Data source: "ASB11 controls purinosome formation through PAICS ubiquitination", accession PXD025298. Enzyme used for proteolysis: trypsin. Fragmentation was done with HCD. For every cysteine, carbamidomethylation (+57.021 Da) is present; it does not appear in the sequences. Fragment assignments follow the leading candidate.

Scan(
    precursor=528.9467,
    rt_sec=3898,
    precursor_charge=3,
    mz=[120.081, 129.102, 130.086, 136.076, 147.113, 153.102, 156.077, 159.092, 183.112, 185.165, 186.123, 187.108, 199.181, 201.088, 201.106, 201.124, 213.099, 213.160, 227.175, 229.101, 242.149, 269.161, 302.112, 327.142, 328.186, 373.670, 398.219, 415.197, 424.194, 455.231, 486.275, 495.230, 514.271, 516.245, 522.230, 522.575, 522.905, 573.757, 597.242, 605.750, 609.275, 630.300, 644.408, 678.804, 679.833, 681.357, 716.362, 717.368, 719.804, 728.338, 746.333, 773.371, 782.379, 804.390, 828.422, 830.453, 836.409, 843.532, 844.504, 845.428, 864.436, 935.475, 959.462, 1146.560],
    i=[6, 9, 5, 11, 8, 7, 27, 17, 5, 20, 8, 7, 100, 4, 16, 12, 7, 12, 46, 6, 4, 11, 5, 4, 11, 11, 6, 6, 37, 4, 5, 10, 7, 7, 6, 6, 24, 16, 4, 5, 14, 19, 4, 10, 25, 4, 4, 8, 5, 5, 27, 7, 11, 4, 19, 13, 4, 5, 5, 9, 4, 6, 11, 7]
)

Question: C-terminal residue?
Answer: Histidine [H].

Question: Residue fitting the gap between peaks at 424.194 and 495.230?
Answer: The interval measures 71.036 and matches alanine (A), residue mass 71.037.

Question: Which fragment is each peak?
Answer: 156.077 is y1 +H, 213.099 is y2 +G, 327.142 is y4 +GG, 424.194 is y5 +P, 495.230 is y6 +A, 609.275 is y7 +N, 746.333 is y8 +H, 373.670 is y8^2, 516.245 is y10^2 +WV, 573.757 is y11^2 +D, 630.300 is y12^2 +L, 679.833 is y13^2 +V, 227.175 is b2 +LI, 199.181 is a2, 185.165 is int IV-CO, 213.160 is int IV, 302.112 is int DW, 328.186 is int VLD, 415.197 is int LDW, 514.271 is int VLDW, 159.092 is imm(W)

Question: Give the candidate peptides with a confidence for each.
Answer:
1. LIVLDWVHNAPGGGH	high, 99%

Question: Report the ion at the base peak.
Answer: The m/z 199.181 peak is a2, meaning the first 2 residues (LI), charge 1+, minus CO.

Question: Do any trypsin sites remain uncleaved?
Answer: The peptide contains none.

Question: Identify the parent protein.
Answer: Sodium-coupled neutral amino acid symporter 2 (SLC38A2, Q96QD8), residues 492 to 506.